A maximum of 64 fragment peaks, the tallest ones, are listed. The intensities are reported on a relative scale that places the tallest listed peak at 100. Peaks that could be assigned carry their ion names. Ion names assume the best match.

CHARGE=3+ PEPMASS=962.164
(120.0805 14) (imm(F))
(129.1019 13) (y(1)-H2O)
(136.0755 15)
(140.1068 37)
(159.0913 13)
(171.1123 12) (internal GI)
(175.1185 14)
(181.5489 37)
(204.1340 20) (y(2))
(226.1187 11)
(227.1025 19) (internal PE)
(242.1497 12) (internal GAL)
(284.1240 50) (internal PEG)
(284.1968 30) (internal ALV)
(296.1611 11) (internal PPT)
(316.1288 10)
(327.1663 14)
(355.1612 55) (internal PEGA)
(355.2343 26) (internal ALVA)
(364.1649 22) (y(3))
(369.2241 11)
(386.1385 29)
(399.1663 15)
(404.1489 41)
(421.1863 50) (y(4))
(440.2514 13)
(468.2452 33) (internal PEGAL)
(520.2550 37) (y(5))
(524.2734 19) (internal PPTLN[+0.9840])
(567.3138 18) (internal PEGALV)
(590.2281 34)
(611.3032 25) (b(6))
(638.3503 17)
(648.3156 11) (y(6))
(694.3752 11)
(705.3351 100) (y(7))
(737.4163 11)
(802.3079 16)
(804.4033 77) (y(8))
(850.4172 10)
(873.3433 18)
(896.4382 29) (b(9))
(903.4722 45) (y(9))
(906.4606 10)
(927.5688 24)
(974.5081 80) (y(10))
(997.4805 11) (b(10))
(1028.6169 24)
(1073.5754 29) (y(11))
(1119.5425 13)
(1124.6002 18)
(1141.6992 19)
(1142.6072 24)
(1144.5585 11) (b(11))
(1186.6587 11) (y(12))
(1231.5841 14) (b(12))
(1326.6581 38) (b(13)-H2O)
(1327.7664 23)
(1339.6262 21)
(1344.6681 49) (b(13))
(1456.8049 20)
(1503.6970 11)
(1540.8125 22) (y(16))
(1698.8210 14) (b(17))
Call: SDPPTLN[+0.9840]GITFSIPEGALVAVVGQVGC[+57.0215]GK, probability 0.95
Elemental formula: C127H206N32O42S; Calculated mass: 2883.4688 Da; Intensity explained: 63%; Cleavages seen: 17 of 28; Protein's organism: Homo sapiens; Measured neutral mass: 2883.470 Da

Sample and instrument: The study covers Escherichia coli and Homo sapiens. Digestion enzyme: trypsin. Fragmentation: HCD; instrument: Orbitrap Eclipse.